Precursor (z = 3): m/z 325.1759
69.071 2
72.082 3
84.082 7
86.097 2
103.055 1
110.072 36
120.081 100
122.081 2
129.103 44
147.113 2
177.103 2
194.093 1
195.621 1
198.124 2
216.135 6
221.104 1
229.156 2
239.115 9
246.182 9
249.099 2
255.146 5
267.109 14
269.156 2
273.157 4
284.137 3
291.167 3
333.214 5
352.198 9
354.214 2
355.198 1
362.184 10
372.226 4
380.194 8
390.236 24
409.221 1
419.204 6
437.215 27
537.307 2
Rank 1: HEIGFGSKV
Probability correct: 99%
Close rivals: none found
Monoisotopic mass: 972.5029 Da
Mass error: +3.1 ppm
Bond coverage: 6 of 8
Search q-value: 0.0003
Measured neutral mass: 972.506 Da
Stretches of unproven order: H1-E2, K8-V9
Assignments: 72.082 imm(V); 84.082 imm(K-NH3); 86.097 imm(L/I); 110.072 imm(H); 120.081 imm(F); 195.621 y4++; 198.124 int. SK-H2O; 216.135 int. SK; 229.156 y2-NH3; 239.115 a2; 246.182 y2; 249.099 b2-H2O; 255.146 int. GSK-H2O; 267.109 b2; 269.156 y5++; 273.157 int. GSK; 333.214 y3; 352.198 a3; 362.184 b3-H2O; 372.226 y4-H2O; 380.194 b3; 390.236 y4; 409.221 a4; 419.204 b4-H2O; 437.215 b4; 537.307 y5

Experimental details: The biological source of the sample is Homo sapiens. The sample: extract: MHC class I immunoprecipitated peptides. Take into account that no protease digestion was applied to these peptides. Data were collected on orbitrap.